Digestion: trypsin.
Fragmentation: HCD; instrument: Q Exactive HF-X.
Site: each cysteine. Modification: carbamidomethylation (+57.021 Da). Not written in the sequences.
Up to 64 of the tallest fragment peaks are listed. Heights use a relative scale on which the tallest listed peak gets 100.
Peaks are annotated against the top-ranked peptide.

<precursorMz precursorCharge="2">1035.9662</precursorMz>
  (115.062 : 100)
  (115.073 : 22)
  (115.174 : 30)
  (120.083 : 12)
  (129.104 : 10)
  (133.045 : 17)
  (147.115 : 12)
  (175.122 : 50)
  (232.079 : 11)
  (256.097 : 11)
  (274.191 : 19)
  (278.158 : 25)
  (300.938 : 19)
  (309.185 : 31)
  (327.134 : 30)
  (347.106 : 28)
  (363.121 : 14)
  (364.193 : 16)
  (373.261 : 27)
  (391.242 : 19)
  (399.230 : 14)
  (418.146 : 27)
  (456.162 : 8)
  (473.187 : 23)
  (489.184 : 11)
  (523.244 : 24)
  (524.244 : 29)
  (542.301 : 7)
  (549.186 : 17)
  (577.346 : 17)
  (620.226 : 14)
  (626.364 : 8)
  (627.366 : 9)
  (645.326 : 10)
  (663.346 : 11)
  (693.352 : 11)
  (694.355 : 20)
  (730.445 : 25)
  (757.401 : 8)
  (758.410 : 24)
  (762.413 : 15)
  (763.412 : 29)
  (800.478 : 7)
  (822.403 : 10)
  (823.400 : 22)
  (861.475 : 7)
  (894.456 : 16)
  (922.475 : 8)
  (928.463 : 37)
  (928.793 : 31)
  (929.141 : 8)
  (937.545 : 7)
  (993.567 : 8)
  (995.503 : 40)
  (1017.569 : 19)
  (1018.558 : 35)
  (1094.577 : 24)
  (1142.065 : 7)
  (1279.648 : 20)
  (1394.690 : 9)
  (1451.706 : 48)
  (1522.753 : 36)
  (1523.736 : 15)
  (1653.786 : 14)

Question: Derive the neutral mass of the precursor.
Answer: Subtract 1.00728 from the m/z and multiply the result by 2: 2069.918 Da.

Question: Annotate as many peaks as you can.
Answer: 129.104 [y1-18], 133.045 [immonium C(cam)], 147.115 [y1], 278.158 [y2], 347.106 [b3], 363.121 [int(CAM)], 391.242 [y3], 418.146 [b4], 549.186 [b5], 577.346 [y5], 620.226 [b6], 763.412 [y7], 894.456 [y8], 995.503 [y9], 1094.577 [y10], 1279.648 [y12], 1394.690 [y13], 1451.706 [y14], 1522.753 [y15], 1653.786 [y16]

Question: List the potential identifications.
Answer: GECAMAGDGQVTMGESVIMK (confidence 0.99)